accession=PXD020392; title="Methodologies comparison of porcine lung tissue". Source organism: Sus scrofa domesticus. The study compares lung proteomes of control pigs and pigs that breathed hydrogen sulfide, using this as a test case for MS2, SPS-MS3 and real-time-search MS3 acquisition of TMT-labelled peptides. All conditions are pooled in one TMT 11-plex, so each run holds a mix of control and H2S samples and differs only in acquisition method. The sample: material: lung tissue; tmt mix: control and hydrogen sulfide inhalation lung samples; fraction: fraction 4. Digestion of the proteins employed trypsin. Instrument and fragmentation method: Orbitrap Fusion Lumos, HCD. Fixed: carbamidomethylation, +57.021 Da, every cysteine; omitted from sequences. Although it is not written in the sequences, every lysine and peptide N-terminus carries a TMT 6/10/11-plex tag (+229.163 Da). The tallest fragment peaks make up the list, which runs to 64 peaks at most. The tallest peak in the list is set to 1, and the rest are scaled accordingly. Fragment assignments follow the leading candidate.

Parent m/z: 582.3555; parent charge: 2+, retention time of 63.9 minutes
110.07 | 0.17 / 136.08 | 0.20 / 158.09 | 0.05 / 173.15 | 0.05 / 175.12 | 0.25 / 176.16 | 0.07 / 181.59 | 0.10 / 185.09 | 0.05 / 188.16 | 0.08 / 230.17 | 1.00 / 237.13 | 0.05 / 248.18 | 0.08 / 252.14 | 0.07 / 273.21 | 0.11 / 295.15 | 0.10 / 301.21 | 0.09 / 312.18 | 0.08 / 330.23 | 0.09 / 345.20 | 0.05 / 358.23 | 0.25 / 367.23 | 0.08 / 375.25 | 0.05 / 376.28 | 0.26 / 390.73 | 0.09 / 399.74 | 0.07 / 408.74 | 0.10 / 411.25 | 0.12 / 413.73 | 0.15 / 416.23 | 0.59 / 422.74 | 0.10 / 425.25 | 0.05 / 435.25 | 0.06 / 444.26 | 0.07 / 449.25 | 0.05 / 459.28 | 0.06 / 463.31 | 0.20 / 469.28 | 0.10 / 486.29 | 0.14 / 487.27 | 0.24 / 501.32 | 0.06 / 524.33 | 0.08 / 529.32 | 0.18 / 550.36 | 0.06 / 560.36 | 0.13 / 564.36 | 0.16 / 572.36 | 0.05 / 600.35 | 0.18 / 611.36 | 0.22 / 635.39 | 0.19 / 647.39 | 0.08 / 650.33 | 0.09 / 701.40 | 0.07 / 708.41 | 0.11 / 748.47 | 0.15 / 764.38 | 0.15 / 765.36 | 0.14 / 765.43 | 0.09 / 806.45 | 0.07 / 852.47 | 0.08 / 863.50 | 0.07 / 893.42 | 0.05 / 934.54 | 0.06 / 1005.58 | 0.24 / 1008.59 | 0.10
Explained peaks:
376.28 → y1
463.31 → y2
564.36 → y3
635.39 → y4
748.47 → y5
863.50 → y6
301.21 → b1
416.23 → b2
529.32 → b3
600.35 → b4
701.40 → b5
273.21 → a1
501.32 → a3
572.36 → a4
230.17 → cleaved tag
Plausible peptides:
1. ADIATSK - 99%
PTMs: only the fixed ones
Calculated monoisotopic mass: 1162.6963 Da
Intensity explained: 40%
Cleavages seen: 6 of 6
Measured neutral mass: 1162.696 Da
Stretches of unproven order: none